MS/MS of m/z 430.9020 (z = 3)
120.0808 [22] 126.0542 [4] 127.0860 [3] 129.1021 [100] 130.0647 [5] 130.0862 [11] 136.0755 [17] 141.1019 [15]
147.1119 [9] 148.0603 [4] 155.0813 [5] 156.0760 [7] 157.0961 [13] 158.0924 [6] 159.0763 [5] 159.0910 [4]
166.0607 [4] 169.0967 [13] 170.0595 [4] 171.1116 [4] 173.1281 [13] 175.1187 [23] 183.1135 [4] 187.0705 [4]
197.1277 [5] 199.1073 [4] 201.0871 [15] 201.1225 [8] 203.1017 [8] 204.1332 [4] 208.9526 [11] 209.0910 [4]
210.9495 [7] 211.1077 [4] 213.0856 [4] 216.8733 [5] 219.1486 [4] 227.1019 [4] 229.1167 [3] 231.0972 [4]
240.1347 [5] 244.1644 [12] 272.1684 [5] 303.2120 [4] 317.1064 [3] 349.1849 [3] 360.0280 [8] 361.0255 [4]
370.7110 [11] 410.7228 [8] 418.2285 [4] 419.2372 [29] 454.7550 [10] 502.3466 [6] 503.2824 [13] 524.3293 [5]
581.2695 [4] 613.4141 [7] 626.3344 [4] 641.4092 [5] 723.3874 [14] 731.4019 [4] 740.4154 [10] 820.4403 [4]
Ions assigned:
* 175.1187 = y_1 +R
* 272.1684 = y_2 +P
* 740.4154 = y_7
* 370.7110 = y_7++
* 419.2372 = y_8++ +P
* 454.7550 = y_9++ +A
* 503.2824 = y_10++ +P
* 157.0961 = b_2 +GV
* 158.0924 = y_1-NH3
* 626.3344 = y_6-NH3
* 723.3874 = y_7-NH3
* 820.4403 = y_8-NH3
* 410.7228 = y_8-NH3++
* 129.1021 = a_2
* 127.0860 = int PG-CO
* 141.1019 = int PA-CO
* 155.0813 = int PG
* 169.0967 = int PA
* 199.1073 = int EP-CO
* 201.1225 = int VE-CO
* 209.0910 = int EP-H2O
* 211.1077 = int VE-H2O
* 227.1019 = int EP
* 229.1167 = int VE
Leading candidate: GVEPAPPGARSPR
Estimated probability: 99%
PTMs: none
Error: +0.1 ppm
Explained intensity: 55%
Neutral mass: 1289.684 Da
Peptide ends: one end was not made by the enzyme
Order not shown by the fragments: G1-V2, P7-S11

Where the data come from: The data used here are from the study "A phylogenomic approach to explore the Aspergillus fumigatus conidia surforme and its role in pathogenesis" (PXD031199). Conditions of this sample: material: conidial surface peptides (trypsin shaving); medium: potato dextrose agar. The digest was prepared with trypsin. Which instrument? Q Exactive HF.